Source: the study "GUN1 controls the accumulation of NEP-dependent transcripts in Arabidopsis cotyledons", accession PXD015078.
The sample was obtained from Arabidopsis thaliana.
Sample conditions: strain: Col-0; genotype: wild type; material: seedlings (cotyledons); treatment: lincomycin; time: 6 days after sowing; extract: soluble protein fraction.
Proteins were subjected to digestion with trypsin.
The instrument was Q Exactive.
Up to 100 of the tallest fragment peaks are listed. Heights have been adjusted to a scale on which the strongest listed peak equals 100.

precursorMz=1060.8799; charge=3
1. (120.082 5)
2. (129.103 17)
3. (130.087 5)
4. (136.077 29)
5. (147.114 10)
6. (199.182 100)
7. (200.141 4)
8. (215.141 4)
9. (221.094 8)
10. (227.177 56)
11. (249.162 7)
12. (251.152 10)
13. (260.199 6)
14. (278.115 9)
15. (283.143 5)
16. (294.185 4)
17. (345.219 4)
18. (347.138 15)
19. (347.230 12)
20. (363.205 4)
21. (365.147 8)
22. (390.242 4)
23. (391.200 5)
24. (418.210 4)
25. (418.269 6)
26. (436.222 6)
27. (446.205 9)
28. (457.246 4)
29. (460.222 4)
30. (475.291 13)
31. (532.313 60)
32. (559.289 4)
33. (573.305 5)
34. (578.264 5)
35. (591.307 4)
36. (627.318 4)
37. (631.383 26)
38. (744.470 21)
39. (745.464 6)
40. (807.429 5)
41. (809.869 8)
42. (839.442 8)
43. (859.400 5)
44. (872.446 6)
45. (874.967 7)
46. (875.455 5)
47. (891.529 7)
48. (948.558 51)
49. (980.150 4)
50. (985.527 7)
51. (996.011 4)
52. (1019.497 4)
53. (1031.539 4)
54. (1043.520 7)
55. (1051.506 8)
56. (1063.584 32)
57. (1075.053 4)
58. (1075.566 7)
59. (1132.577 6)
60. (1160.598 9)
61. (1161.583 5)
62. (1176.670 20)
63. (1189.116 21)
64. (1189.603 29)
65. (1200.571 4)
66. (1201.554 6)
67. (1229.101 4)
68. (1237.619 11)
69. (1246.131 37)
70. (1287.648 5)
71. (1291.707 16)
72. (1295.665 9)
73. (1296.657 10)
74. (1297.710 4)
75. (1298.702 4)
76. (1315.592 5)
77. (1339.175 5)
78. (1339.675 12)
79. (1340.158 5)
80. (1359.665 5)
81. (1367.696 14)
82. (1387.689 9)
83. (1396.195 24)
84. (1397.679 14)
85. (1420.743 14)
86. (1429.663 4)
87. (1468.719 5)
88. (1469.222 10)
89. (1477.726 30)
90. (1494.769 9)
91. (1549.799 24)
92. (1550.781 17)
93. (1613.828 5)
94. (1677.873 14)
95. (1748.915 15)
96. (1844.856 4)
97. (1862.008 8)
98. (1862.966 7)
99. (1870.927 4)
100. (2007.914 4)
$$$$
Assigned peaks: 120.082 (imm. F), 129.103 (y1-H2O), 130.087 (y1-NH3), 136.077 (imm. Y), 147.114 (y1), 199.182 (a2), 200.141 (internal AK), 221.094 (internal YG), 227.177 (b2), 260.199 (y2), 278.115 (internal YGG), 347.230 (y3), 365.147 (internal YGGS), 390.242 (b3), 391.200 (internal IYGG), 418.269 (y4), 475.291 (y5), 532.313 (y6), 573.305 (b6-H2O), 631.383 (y7), 744.470 (y8), 807.429 (b17-H2O++), 839.442 (y16++), 872.446 (b18-NH3++), 874.967 (y17++), 891.529 (y9), 948.558 (y10), 996.011 (y19++), 1031.539 (y20++), 1063.584 (y11), 1075.053 (y21++), 1160.598 (y23++), 1176.670 (y12), 1189.116 (y24++), 1237.619 (y25-NH3++), 1246.131 (y25++), 1291.707 (y13), 1295.665 (y26++), 1339.175 (y27++), 1339.675 (y27++ iso1), 1367.696 (y28++), 1387.689 (y29-NH3++), 1396.195 (y29++), 1420.743 (y14), 1468.719 (y30-H2O++), 1469.222 (y30-NH3++), 1477.726 (y30++), 1549.799 (y15), 1613.828 (b17-H2O), 1677.873 (y16), 1748.915 (y17), 1862.008 (y18)
Plausible peptides:
1. IIYGGSVNGGNSAELAKEEDIDGFLVGGASLK [99%]
PTMs: none | Calculated monoisotopic mass: 3179.5986 Da | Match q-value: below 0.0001 | Protein's organism: Arabidopsis thaliana | Precursor neutral mass: 3179.618 Da | Order not shown by the fragments: G10-N11